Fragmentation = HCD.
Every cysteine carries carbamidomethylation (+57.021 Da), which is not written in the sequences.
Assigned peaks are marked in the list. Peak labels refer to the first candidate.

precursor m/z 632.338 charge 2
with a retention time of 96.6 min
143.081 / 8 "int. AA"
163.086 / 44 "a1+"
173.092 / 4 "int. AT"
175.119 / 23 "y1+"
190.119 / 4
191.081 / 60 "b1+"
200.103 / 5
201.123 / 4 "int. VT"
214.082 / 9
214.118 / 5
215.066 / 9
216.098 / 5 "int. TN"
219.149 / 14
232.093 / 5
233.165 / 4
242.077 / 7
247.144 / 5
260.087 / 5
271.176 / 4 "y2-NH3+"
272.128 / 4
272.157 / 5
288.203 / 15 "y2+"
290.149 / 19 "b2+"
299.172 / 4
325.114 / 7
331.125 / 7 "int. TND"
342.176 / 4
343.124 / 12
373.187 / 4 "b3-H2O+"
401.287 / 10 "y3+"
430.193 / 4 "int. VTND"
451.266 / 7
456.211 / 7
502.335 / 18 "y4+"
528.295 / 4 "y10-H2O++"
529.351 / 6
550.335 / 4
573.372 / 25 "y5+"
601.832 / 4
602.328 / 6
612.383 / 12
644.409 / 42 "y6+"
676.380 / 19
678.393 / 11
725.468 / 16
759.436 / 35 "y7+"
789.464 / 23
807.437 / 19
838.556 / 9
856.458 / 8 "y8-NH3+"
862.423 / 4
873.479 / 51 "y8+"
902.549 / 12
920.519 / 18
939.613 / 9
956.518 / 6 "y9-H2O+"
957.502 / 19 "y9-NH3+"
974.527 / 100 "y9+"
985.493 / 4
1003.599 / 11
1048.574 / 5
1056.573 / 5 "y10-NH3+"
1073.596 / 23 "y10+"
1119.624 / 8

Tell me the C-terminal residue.
That is arginine (R).

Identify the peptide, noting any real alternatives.
  (carb)-FVTNDAATILR 99%

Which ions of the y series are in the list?
y1, y2, y3, y4, y5, y6, y7, y8, y9 and y10.

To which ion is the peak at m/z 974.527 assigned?
It is y9+ at m/z 974.527: the last 9 residues (TNDAATILR), charge 1+.

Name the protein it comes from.
T-complex protein 1 subunit theta (CCT8, P50990), residues 64 to 74.